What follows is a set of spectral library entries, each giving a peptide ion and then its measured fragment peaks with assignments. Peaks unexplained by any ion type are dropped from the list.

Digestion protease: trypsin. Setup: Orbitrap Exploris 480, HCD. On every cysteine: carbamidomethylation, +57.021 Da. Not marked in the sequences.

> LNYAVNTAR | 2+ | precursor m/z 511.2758
112.087 8 R-17 immonium
136.075 78 Y immonium
143.118 11 internal AV-28
158.092 18 y1-17
171.113 6 internal AV
173.092 9 internal TA
175.119 63 y1
200.139 25 a2
207.112 14 internal YA-28
211.107 33 b2-17
228.134 78 b2
235.107 12 internal YA
250.119 13 internal NY-28
278.114 7 internal NY
391.199 11 b3
444.221 9 b4-18
461.244 45 y4
560.314 81 y5
631.351 87 y6
777.386 5 y7-17
794.413 100 y7
891.435 10 y8-17
908.453 35 y8
Probability: 99%

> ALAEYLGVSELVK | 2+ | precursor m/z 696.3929
129.102 58 y1-18
130.086 15 y1-17
136.075 78 Y immonium
143.117 21 internal LG-28
147.112 36 y1
157.133 100 a2
171.112 17 internal LG
173.091 15 internal AE-28
185.128 90 b2
201.086 37 internal AE
215.138 12 internal EL-28
217.081 8 internal SE
243.132 13 internal EL
246.181 10 y2
256.164 36 b3
265.117 16 internal EY-28
293.112 8 internal EY
314.168 9 internal LAE
330.166 11 internal SEL
364.147 19 internal AEY
385.205 16 b4
575.338 23 y5
731.427 65 y7
844.510 38 y8
1007.580 31 y9
1136.611 19 y10
1207.652 24 y11
Probability: 99%